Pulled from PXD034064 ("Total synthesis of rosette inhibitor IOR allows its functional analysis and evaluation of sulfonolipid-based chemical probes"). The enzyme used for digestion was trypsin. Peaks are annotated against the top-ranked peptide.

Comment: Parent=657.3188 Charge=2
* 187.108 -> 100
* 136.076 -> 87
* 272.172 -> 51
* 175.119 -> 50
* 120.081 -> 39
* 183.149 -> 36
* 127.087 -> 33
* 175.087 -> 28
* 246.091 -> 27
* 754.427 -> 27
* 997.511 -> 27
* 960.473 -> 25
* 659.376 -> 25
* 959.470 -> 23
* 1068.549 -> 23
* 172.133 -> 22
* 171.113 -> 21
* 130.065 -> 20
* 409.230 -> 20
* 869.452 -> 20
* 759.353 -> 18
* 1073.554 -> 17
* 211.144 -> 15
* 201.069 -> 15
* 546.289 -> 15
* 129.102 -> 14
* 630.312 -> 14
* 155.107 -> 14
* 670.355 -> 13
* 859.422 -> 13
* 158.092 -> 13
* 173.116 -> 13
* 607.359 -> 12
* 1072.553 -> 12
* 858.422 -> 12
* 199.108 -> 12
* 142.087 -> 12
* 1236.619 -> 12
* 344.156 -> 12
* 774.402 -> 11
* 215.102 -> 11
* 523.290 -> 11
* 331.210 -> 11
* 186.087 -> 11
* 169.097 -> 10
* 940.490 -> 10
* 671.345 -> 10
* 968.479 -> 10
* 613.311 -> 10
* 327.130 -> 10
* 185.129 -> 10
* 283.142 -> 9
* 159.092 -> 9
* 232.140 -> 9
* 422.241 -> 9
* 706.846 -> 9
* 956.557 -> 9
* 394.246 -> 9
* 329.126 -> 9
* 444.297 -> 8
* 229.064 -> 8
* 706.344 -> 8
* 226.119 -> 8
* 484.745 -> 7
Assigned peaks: y1 +R at 175.12 | y2 +G at 232.14 | y3 +V at 331.21 | y4 +I at 444.30 | y5 +Y at 607.36 | y6 +F at 754.43 | y7 +D at 869.45 | y8 +A at 940.49 | y9 +G at 997.51 | y10 +A at 1068.55 | b2 +MN at 246.09 | y1-NH3 at 158.09 | b2-NH3 at 229.06 | int(FYIV) at 523.29 | Imm-F at 120.08 | Imm-Y at 136.08
Shortlist: {"MNAGADFYIVGR": 0.99}
Theoretical neutral mass: 1312.6234 Da
Intensity explained: 32%
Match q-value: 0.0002
Residues the ladder does not order: M1-N2